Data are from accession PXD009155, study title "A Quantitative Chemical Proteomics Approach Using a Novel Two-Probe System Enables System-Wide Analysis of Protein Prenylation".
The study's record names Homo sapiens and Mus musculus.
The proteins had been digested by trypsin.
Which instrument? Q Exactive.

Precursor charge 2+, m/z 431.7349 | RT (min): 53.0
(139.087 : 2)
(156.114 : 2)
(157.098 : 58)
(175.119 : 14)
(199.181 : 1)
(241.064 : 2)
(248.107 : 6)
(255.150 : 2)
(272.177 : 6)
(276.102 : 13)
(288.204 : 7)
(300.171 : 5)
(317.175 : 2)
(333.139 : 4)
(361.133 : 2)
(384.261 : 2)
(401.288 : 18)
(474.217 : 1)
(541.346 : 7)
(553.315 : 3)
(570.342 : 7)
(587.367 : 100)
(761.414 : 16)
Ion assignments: {"y1": 175.119, "y2": 288.204, "y3": 401.288, "y6": 761.414, "b3": 361.133, "y3-NH3": 384.261, "a3": 333.139, "internal SD(cam)TI": 474.217}
Top candidate: TSD(cam)TIIR (very weak); alternatively TSD(cam)TLLR (very weak)